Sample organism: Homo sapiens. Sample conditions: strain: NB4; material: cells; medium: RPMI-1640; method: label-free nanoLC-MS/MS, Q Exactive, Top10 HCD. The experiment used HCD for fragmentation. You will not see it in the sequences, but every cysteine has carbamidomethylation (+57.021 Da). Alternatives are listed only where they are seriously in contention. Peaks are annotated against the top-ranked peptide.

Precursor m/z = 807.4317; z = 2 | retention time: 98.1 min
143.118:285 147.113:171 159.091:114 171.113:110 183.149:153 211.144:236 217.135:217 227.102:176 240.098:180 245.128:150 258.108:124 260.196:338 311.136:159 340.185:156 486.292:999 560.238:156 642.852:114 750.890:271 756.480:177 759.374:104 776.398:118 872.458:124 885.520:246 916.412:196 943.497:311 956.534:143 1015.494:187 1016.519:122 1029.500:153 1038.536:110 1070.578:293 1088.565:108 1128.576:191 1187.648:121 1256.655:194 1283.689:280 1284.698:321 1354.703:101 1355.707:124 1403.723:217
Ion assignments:
147.113,y1 +K
260.196,y2 +I
486.292,y4 +PQ[+0.9840]
956.534,y8
1070.578,y9 +N
1256.655,y10 +W
1403.723,y11 +F
750.890,y12 2+ +P
211.144,b2 +LP
916.412,b7
1029.500,b8 +I
1128.576,b9 +V
183.149,a2
217.135,internal PF-CO
227.102,internal PQ[+0.9840]
245.128,internal PF
340.185,internal PQ[+0.9840]I
159.091,imm. W
Leading candidate: LPFWNEEIVPQ[+0.9840]IK
Assignment confidence: 0.99
Other possibilities: none in contention
Mods: deamidation on Q11; Molecular formula: C78H116N16O21; Matched intensity: 54%; Bond coverage: 10 of 12; Observed mass: 1612.849 Da; Residues the ladder does not order: P10-Q11